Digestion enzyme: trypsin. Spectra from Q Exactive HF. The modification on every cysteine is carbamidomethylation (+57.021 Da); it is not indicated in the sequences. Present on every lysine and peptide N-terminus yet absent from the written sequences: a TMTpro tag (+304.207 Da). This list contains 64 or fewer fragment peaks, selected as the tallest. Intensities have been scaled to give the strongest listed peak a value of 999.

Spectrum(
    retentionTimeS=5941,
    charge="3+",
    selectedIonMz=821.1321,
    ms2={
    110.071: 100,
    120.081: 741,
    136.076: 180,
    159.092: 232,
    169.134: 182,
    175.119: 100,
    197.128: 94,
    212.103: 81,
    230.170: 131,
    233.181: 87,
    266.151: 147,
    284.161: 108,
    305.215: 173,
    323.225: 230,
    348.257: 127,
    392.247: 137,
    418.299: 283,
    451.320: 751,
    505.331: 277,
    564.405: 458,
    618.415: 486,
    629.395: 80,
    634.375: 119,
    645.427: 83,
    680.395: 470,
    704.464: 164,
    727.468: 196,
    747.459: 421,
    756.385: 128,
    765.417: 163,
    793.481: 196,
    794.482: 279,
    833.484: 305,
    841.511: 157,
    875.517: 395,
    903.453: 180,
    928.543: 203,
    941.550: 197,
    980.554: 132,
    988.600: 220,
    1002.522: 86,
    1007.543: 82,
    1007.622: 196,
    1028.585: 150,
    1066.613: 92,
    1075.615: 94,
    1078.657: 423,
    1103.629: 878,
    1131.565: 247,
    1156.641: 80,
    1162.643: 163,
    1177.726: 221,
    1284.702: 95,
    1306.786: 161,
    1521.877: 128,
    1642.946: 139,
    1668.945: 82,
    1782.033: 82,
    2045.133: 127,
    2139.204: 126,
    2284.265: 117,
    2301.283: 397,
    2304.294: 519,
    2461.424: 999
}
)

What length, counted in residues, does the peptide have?
A total of 16 residues.

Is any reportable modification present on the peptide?
Nope.

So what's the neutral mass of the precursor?
(m/z − 1.00728) × 3 = 2460.374 Da.

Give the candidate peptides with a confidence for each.
#1 SIIEQLDPVSFSNYLK, confident, 99%

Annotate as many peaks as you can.
120.08 -> immonium F | 136.08 -> immonium Y | 266.15 -> PVS-H2O internal | 284.16 -> PVS internal | 305.22 -> cleaved tag | 392.25 -> b1 | 451.32 -> y1 | 505.33 -> b2 | 564.41 -> y2 | 618.42 -> b3 | 727.47 -> y3 | 747.46 -> b4 | 841.51 -> y4 | 875.52 -> b5 | 928.54 -> y5 | 988.60 -> b6 | 1075.62 -> y6 | 1103.63 -> b7 | 1162.64 -> y7

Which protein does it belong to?
Protein MEMO1 (Memo1, Q4QQR9), residues 222 to 237; the same sequence is also encoded elsewhere (other genes: 1).

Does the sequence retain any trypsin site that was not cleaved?
Missed cleavages: none.

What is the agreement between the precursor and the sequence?
-0.7 ppm, based on a calculated m/z of 821.1327.